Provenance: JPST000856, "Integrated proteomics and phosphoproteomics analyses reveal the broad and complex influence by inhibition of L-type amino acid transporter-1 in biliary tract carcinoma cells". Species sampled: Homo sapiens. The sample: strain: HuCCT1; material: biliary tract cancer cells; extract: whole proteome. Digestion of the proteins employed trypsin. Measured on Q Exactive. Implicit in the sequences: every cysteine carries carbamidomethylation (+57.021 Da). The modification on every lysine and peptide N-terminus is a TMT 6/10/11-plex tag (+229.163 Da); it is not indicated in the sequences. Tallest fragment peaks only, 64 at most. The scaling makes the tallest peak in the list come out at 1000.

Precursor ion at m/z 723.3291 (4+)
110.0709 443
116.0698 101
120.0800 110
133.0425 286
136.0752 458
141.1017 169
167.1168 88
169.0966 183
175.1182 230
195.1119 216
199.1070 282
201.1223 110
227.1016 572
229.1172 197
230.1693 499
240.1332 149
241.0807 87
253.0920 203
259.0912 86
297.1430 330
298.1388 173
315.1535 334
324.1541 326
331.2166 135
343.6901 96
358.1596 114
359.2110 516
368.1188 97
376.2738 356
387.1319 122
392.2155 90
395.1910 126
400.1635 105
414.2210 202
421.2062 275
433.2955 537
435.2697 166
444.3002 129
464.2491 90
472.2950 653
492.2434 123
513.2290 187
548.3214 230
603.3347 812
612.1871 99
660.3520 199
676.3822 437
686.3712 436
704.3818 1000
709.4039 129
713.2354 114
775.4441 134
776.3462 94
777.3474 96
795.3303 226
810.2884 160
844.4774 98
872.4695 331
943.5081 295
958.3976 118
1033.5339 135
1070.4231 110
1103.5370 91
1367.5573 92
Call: ELMTPAACPEPPPEAPTEDDHDEL
Conf.: 90%
Elemental formula: C120[13C]4H189N28[15N]O46S2
Theoretical neutral mass: 2889.2887 Da
Precursor mass error: -0.5 ppm
Backbone bonds with an ion: 10 of 23
Protein match: Glucosidase 2 subunit beta (PRKCSH, P14314)
Protein positions: 505-528
Cleavage: one end was not made by the enzyme
Assignments: {"513.2290": "y4+", "1070.4231": "y9+", "1367.5573": "y12+", "359.2110": "b1+", "472.2950": "b2+", "603.3347": "b3+", "704.3818": "b4+", "872.4695": "b6+", "943.5081": "b7+", "1103.5370": "b8+", "358.1596": "y3-H2O+", "686.3712": "b4-H2O+", "331.2166": "a1+", "444.3002": "a2+", "676.3822": "a4+", "844.4774": "a6+", "240.1332": "PAA internal", "298.1388": "PEA internal", "324.1541": "PEP internal", "368.1188": "DDH internal", "387.1319": "CPE internal", "395.1910": "PPEA internal", "400.1635": "PAAC internal", "421.2062": "PEPP internal", "492.2434": "PPPEA internal", "110.0709": "imm(H)", "133.0425": "imm(C(cam))", "230.1693": "whole tag"}